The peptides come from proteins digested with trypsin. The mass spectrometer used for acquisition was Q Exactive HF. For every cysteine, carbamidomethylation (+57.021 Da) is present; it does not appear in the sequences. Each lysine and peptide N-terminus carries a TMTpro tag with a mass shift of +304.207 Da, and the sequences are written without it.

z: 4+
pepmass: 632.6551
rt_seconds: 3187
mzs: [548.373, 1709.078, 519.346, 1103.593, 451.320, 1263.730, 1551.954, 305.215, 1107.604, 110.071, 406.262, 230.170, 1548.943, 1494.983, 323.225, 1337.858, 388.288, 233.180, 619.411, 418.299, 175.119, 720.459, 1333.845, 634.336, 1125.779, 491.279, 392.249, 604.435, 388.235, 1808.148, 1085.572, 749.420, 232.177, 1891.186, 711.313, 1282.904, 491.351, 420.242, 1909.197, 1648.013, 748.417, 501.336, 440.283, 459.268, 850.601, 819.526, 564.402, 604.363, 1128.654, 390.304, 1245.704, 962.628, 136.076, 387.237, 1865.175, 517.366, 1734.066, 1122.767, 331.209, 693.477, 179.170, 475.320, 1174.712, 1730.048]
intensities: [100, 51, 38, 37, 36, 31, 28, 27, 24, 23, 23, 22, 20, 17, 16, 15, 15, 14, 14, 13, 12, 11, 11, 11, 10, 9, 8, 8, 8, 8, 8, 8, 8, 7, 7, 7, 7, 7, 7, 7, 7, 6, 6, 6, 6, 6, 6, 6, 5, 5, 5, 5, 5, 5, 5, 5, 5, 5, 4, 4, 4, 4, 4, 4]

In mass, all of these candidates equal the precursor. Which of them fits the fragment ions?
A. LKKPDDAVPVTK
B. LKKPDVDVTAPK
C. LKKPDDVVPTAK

Answer: B

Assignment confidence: very high
Annotation:
- 305.215: tag ion
- 390.304: a1
- 418.299: b1
- 451.320: y1
- 459.268: y6-NH3++
- 548.373: y2
- 619.411: y3
- 720.459: y4
- 819.526: y5
- 850.601: b2
- 1245.704: y9
- 1282.904: b3
- 1494.983: b5
- 1709.078: b7
- 1808.148: b8
- 1891.186: b9-H2O
- 1909.197: b9